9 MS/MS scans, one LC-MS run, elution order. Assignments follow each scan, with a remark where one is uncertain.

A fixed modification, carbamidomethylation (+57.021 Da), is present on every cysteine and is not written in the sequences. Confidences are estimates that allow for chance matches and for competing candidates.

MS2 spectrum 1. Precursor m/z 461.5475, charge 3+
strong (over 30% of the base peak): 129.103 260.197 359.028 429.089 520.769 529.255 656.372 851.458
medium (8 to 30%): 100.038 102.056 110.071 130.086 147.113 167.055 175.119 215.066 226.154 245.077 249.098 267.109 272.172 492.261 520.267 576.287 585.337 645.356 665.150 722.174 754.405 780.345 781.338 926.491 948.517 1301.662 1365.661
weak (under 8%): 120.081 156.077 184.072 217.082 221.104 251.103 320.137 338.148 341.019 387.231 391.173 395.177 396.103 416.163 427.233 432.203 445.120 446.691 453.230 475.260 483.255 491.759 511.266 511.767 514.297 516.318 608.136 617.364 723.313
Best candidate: [Acetyl]-GDEGGGGGHGKGDLK
ID confidence: probable
Precursor error: -1.1 ppm | Organism: Drosophila melanogaster | Order taken from the database: G5-H9, G10-D13
Fragment assignments:
ion	m/z
b1	100.038
Imm-E	102.056
Imm-H	110.071
y1-H2O	129.103
y1-NH3	130.086
y1	147.113
b2	215.066
y2	260.197
y11 2+	491.759
y12-H2O 2+	511.266
y12 2+	520.267
y6	617.364

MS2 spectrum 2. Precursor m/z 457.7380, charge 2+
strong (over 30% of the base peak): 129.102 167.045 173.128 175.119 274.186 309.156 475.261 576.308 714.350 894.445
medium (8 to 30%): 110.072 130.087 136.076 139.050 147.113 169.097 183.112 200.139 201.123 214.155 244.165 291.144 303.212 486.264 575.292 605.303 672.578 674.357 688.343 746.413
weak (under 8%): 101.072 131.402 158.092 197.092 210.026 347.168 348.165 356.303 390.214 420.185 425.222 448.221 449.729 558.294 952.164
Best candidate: SINNPDVR
ID confidence: possible
Fragment assignments:
ion	m/z
y1-NH3	158.092
a2	173.128
y1	175.119
b2-H2O	183.112
b2	201.123
y2	274.186
y4	486.264
y6	714.350

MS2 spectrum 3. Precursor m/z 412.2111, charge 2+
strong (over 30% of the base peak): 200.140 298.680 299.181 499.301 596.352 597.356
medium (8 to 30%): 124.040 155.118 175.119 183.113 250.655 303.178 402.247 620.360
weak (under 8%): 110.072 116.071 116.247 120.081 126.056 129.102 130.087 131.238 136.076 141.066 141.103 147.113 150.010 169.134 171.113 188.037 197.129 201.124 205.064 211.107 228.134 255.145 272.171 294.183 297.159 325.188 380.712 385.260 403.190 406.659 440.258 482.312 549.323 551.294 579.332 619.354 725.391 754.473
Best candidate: GM[Oxidation]AYIPR
ID confidence: possible
Fragment assignments:
ion	m/z
Imm-Y	136.076
b2-CH4SO	141.066
y1	175.119
b2	205.064
y2-NH3	255.145
y2	272.171
y3	385.260
y5	619.354
Probably co-isolated: NLPPVAGR/2 at m/z 412.24, with b2 228.134, y3 303.178, b3 325.188, y4 402.247, y5 499.301, y6 596.352

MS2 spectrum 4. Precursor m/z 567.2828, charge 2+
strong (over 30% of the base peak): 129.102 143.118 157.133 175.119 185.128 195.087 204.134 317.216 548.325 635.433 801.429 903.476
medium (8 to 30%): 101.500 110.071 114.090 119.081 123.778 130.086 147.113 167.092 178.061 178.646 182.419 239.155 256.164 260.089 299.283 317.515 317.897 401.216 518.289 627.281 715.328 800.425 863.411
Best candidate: none found

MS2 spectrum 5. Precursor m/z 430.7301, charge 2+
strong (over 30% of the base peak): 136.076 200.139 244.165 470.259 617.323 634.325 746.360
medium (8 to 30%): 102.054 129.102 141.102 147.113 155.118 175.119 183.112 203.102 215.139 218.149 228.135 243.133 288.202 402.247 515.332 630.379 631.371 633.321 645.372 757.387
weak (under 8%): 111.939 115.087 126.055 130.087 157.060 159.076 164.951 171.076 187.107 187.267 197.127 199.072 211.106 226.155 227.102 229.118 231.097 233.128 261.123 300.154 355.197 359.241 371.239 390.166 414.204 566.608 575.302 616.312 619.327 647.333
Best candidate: NIYPEPK
ID confidence: likely
Fragment assignments:
ion	m/z
Imm-E	102.054
y1-H2O	129.102
y1-NH3	130.087
Imm-Y	136.076
y1	147.113
a2	200.139
b2-NH3	211.106
y2-H2O	226.155
b2	228.135
y2	244.165
y3-H2O	355.197
int YPE	390.166
y4	470.259
y5	633.321

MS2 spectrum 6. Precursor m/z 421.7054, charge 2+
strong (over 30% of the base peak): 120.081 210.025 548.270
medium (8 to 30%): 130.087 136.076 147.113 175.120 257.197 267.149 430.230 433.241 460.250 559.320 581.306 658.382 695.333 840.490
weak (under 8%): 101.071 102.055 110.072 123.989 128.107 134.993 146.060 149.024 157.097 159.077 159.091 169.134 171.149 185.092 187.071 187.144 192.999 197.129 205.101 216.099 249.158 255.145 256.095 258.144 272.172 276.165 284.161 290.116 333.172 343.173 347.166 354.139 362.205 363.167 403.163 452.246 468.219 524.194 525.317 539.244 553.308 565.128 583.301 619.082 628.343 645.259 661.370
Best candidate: FFDASQK
ID confidence: probable
Precursor error: -0.9 ppm | Organism: Drosophila melanogaster | Order taken from the database: S5-Q6
Fragment assignments:
ion	m/z
Imm-Q	101.071
Imm-F	120.081
y1-NH3	130.087
y1	147.113
int AS	159.077
int DA	187.071
int SQ	216.099
y2-NH3	258.144
a2	267.149
y3	362.205
y4	433.241
y5	548.270
y6	695.333
Probably co-isolated: SPVVLGDR/2 at m/z 421.74, with y1 175.120, b2 185.092, b3 284.161, y3 347.166, y4 460.250, y5 559.320

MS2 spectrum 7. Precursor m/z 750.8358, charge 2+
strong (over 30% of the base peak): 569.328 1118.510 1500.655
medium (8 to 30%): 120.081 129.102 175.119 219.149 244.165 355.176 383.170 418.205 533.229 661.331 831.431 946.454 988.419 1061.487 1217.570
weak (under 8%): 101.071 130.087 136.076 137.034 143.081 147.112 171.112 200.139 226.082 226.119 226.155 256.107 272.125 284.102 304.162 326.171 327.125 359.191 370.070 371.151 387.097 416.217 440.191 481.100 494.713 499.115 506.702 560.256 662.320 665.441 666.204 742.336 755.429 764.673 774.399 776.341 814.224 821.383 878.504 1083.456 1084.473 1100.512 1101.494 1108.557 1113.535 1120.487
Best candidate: no confident match

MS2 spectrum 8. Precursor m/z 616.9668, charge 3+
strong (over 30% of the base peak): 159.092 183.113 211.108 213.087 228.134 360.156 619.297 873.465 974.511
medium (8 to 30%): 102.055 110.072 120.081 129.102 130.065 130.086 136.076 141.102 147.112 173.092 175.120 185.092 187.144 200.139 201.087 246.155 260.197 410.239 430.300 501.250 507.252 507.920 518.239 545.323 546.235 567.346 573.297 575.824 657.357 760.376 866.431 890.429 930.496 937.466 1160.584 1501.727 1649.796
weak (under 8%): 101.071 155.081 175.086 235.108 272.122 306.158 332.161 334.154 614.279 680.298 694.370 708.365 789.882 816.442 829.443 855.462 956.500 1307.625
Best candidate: AEALDFQHASAFLSDAR
ID confidence: likely
Fragment assignments:
ion	m/z
Imm-Q	101.071
Imm-E	102.055
Imm-H	110.072
Imm-F	120.081
a2	173.092
y1	175.120
b2	201.087
y2	246.155
b3	272.122
y6	708.365
y8	866.431
y9	937.466

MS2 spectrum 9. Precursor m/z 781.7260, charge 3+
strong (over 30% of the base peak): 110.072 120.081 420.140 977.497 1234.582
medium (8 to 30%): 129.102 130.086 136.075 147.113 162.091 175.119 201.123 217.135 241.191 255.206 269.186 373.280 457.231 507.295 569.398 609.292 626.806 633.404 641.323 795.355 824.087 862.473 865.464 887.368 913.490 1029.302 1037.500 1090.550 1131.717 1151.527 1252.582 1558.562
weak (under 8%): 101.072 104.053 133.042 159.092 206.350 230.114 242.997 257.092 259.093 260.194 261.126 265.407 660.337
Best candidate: none found

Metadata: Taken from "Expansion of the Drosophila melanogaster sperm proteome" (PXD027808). Organism: Drosophila melanogaster. Sample details: strain: w1118; material: sperm from seminal vesicles; time: 7 days old; medium: cornmeal medium. Digestion was done with trypsin. These spectra were measured on Q Exactive.